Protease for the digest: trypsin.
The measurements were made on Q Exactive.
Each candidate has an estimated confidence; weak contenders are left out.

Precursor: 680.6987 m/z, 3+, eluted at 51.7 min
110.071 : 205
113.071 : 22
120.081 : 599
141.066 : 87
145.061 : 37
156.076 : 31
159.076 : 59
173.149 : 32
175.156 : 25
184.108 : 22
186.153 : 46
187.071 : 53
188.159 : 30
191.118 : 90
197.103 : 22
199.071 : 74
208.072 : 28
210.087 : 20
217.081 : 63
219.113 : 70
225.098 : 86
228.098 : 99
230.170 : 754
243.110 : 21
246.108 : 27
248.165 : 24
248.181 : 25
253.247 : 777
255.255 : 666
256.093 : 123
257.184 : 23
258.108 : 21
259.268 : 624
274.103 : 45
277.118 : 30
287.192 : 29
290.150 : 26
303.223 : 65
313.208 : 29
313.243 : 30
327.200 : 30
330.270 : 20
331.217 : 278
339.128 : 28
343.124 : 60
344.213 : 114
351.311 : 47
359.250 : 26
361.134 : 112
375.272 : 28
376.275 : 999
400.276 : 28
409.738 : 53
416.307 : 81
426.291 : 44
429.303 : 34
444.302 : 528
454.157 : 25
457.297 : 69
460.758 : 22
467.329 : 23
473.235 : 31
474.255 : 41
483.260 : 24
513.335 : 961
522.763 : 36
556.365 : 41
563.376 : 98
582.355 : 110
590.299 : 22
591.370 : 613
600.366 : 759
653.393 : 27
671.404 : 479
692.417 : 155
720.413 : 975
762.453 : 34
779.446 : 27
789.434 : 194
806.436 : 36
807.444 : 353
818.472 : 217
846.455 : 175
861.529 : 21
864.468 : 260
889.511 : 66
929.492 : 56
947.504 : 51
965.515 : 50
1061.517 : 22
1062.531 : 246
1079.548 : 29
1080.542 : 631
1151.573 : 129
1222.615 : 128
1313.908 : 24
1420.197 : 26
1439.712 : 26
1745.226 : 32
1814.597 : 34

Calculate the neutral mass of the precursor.
2039.074 Da, from (m/z − 1.00728) × 3.

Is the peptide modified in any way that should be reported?
Yes, this peptide carries a TMT 6/10/11-plex tag on the N-terminus and a TMT 6/10/11-plex tag on K15.

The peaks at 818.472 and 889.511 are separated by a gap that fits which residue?
Taking the difference yields 71.039, in agreement with alanine (A), residue mass 71.037.

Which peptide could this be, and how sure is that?
[TMT6plex]-TIFESGTDAAFASHK[TMT6plex]
ID confidence: almost certain

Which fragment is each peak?
110.071 (immonium H), 120.081 (immonium F), 141.066 (internal GT-H2O), 145.061 (internal SG), 159.076 (internal GT), 187.071 (internal DA), 191.118 (internal AF-CO), 197.103 (internal SH-CO), 199.071 (internal ES-H2O), 217.081 (internal ES), 219.113 (internal AF), 225.098 (internal SH), 228.098 (internal SGT-H2O), 230.170 (whole tag), 246.108 (internal SGT), 256.093 (internal ESG-H2O), 258.108 (internal DAA), 274.103 (internal ESG), 277.118 (internal FE), 290.150 (internal AAF), 303.223 (a1), 327.200 (y4-H2O++), 331.217 (b1), 359.250 (y1-NH3), 361.134 (internal SGTD), 376.275 (y1), 409.738 (y5++), 416.307 (a2), 426.291 (b2-H2O), 444.302 (b2), 513.335 (y2), 563.376 (a3), 582.355 (y3-H2O), 591.370 (b3), 600.366 (y3), 653.393 (y4-H2O), 671.404 (y4), 692.417 (a4), 720.413 (b4), 779.446 (a5), 789.434 (b5-H2O), 807.444 (b5), 818.472 (y5), 846.455 (b6-H2O), 864.468 (b6), 889.511 (y6), 947.504 (b7-H2O), 965.515 (b7), 1062.531 (b8-H2O), 1080.542 (b8), 1151.573 (b9), 1222.615 (b10)